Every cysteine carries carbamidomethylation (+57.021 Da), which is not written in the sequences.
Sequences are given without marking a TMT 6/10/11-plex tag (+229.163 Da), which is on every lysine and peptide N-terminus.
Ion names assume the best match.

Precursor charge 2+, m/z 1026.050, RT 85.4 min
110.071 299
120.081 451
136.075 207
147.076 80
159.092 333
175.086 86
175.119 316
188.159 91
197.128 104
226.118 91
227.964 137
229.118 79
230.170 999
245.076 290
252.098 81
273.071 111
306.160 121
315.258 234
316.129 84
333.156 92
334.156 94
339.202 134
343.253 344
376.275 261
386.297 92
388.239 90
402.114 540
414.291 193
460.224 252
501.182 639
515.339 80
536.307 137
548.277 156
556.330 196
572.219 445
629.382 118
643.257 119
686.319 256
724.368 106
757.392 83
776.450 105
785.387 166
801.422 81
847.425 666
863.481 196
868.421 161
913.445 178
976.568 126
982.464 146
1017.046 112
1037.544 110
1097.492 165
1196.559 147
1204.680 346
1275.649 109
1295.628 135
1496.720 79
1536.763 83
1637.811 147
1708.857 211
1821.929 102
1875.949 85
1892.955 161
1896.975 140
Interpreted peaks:
y_1: 175.119
y_5: 548.277
y_8: 847.425
y_12: 1275.649
y_15: 1536.763
y_16: 1637.811
y_17: 1708.857
b_1: 343.253
b_2: 414.291
b_3: 515.339
b_5: 629.382
b_6: 776.450
b_7: 863.481
b_8: 976.568
b_10: 1204.680
a_1: 315.258
a_2: 386.297
prec-H2O(2+): 1017.046
imm(F): 120.081
intact tag: 230.170
Candidates: {"LATGGFSLIDLGENASTR": "99%"}
Chemical formula: C86[13C]4H148N23[15N]O30; Explained intensity: 40%; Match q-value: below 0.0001; Protein's organism: Drosophila melanogaster

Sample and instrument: The sample was sourced from Drosophila melanogaster. Sample details: material: embryos; time: 18-24 h after egg laying; extract: anti-HA immunoprecipitation; mixed conditions: BRWD3-HA IP and Oregon-R control IP, 3 replicates each. The peptides result from digestion with trypsin. Peptides were fragmented with HCD and the spectra were recorded on Orbitrap Fusion.